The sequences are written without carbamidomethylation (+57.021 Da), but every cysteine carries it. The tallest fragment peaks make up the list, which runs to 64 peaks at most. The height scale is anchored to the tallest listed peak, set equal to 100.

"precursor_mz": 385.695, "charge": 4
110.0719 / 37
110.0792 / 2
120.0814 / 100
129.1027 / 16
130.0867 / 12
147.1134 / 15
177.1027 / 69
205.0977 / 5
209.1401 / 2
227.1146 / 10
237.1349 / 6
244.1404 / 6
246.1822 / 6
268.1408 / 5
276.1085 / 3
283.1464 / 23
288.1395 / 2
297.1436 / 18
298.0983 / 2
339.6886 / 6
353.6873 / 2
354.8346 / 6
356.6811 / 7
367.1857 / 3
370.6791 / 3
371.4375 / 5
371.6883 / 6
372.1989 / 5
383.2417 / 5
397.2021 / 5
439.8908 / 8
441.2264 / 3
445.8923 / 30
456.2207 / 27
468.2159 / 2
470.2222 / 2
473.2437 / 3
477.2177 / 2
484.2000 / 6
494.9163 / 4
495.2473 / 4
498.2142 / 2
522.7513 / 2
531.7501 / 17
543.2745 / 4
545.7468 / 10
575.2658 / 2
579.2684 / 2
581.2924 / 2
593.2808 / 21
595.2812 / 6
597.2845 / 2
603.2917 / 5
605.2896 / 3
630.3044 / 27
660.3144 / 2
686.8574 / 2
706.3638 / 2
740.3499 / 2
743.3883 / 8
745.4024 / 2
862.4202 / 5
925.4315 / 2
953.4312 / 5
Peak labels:
- imm H, 110.0719
- imm F, 120.0814
- y1-H2O, 129.1027
- y1-NH3, 130.0867
- y1, 147.1134
- a2, 177.1027
- b2, 205.0977
- internal HV-CO, 209.1401
- internal HV, 237.1349
- internal SR, 244.1404
- y2, 246.1822
- internal CH, 298.0983
- y12++++, 371.4375
- y12++++ iso1, 371.6883
- y6++, 372.1989
- y3, 383.2417
- y11+++, 445.8923
- internal SRPD, 456.2207
- internal SCHV, 484.2000
- y12+++, 494.9163
- y12+++ iso1, 495.2473
- internal HLSC, 498.2142
- y4, 543.2745
- b10++, 579.2684
- y5, 630.3044
- b6, 660.3144
- y6, 743.3883
Plausible peptides:
1. GFSRPDHLSCHVK: 99%
Chemical formula: C66H102N22O19S; Theoretical neutral mass: 1538.7412 Da; Intensity explained: 67%; Cleavages seen: 9 of 12; Protein: Vascular endothelial zinc finger 1 (VEZF1, Q14119); Species: Homo sapiens

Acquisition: The sample material stems from Homo sapiens. Sample details: treatment: SP1 motif DNA; method: label-free; reduction/alkylation: DTT and iodoacetamide. Proteolysis was carried out with trypsin. Fragmented using HCD.